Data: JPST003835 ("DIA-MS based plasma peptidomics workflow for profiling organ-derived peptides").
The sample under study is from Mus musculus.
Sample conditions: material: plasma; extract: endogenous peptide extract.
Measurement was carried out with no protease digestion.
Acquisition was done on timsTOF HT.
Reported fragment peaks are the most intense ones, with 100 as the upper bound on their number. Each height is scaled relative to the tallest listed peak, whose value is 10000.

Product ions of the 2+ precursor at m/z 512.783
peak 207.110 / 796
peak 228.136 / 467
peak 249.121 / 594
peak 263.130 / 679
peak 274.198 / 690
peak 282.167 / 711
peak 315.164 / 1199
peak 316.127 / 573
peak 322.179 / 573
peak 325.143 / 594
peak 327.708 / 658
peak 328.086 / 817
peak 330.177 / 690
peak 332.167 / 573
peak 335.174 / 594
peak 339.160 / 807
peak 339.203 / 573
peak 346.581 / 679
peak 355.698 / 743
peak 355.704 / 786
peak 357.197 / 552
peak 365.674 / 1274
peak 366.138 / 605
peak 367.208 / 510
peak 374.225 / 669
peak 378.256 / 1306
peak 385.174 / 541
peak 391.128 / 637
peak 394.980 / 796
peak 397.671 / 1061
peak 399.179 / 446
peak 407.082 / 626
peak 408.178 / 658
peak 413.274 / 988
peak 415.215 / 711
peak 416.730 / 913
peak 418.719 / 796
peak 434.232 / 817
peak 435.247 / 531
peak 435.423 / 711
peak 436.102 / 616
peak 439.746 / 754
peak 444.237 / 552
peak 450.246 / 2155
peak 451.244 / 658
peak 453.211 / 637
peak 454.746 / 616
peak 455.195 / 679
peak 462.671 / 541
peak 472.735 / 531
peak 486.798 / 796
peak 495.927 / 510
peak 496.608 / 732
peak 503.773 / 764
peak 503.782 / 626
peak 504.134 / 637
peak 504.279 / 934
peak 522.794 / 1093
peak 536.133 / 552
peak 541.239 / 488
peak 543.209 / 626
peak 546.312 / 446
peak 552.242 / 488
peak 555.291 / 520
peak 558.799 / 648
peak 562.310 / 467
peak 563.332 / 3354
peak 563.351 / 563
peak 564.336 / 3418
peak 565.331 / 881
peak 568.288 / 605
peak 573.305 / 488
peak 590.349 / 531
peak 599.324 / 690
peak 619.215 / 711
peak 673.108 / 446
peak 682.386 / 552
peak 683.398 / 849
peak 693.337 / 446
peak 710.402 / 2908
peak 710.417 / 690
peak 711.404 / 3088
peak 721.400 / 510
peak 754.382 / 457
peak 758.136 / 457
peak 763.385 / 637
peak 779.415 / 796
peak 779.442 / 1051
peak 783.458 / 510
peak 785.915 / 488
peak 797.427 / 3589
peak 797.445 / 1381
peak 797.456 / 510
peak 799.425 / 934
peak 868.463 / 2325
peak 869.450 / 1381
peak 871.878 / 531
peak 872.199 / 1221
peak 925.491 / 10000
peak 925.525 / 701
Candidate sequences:
1. VGASFLQRF - secure
PTMs: none
Chemical formula: C48H73N13O12
Share of listed intensity explained: 32%
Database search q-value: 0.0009
Species: Mus musculus
Measured neutral mass: 1023.551 Da
Assigned peaks: 450.246 [y3]; 563.332 [y4]; 282.167 [y4^2]; 710.402 [y5]; 355.704 [y5^2]; 797.427 [y6]; 868.463 [y7]; 925.491 [y8]; 228.136 [b3]; 315.164 [b4]; 546.312 [y4-17]; 779.415 [y6-18]; 503.773 [prec-18^2]; 504.279 [prec-17^2]